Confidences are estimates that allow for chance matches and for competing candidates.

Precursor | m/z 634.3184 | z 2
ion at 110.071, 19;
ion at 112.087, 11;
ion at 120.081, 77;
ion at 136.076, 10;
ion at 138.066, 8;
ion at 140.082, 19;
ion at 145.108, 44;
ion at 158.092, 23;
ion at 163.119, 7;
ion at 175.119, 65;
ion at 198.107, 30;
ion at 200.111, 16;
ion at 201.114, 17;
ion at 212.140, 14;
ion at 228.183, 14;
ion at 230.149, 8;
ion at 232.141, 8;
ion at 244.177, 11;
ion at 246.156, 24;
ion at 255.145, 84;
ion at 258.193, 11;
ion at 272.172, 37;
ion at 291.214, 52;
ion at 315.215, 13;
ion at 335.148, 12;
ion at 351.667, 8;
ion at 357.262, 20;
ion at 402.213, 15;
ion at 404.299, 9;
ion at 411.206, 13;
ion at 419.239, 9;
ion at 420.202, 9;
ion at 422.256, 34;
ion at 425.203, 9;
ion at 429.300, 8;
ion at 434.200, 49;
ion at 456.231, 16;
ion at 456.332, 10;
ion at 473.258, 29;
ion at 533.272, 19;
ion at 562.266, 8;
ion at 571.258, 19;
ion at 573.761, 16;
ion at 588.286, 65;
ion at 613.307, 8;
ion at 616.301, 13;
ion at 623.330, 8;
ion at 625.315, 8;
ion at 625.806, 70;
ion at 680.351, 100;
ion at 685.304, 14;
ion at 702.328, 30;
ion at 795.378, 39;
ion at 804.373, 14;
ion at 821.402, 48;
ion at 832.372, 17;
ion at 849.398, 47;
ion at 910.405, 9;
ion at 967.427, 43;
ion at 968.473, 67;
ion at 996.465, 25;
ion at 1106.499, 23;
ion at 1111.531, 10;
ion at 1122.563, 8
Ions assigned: y1 (175.119) | y2 (272.172) | y3 (419.239) | y5 (623.330) | y6 (680.351) | y7 (795.378) | y8 (910.405) | y9 (967.427) | b3 (473.258) | b4 (588.286) | b6 (702.328) | b6²⁺ (351.667) | b7 (849.398) | b7²⁺ (425.203) | b8 (996.465) | y1-NH3 (158.092) | y2-NH3 (255.145) | y3-NH3 (402.213) | b3-NH3 (456.231) | b4-NH3 (571.258) | b6-NH3 (685.304) | b7-NH3 (832.372) | a7 (821.402) | a8 (968.473) | prec-H2O²⁺ (625.315) | prec-NH3²⁺ (625.806) | imm R-NH3 (112.087) | imm F (120.081) | intact tag (145.108)
Likeliest peptide: [iTRAQ4plex]-RGDDGGFFPR - secure
Modified residues: an iTRAQ 4-plex tag on the N-terminus
Calculated monoisotopic mass: 1266.6227 Da
Cleavages seen: 9 of 9
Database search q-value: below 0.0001
Source protein: Transmembrane 9 superfamily member 1 (Tm9sf1, Q9DBU0)
Location: 221-230
Species: Mus musculus
Stretches of unproven order: none

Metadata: The origin of the sample is Mus musculus. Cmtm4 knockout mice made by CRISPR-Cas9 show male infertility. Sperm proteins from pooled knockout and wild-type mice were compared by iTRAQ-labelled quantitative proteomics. Recorded for this sample: material: sperm; itraq mix: Cmtm4 knockout and wild type. Digestion was done with trypsin. The instrument used was Q Exactive.